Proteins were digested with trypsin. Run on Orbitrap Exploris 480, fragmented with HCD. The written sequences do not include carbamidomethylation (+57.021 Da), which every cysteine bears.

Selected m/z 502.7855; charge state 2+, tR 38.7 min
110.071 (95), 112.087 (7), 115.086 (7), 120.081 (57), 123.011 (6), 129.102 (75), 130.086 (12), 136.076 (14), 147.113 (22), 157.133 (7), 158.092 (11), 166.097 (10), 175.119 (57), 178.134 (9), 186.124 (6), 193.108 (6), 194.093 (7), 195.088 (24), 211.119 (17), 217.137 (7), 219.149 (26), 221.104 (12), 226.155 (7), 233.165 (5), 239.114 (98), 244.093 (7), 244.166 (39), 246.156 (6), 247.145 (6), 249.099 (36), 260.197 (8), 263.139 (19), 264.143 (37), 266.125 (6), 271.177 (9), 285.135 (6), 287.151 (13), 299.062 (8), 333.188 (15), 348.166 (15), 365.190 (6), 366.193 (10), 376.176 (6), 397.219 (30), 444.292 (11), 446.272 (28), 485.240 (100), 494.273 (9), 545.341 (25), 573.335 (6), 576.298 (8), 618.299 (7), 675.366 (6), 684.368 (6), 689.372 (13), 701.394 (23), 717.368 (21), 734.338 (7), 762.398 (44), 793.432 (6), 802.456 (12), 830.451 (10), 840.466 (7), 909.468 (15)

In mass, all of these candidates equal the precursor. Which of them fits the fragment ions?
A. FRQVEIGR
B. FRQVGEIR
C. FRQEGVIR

FRQEGVIR, labeled C. Counting the matched b and y ions gives 4 for A, 5 for B and 7 for C.

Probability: 99%
Interpreted peaks:
- 112.09: Imm-R-17
- 120.08: Imm-F
- 158.09: y1-17
- 175.12: y1
- 271.18: y2-17
- 287.15: b2-17
- 444.29: y4
- 494.27: precursor-17(2+)
- 573.34: y5
- 618.30: b5
- 684.37: y6-17
- 689.37: a6
- 701.39: y6
- 717.37: b6
- 802.46: a7
- 830.45: b7
- 840.47: y7-17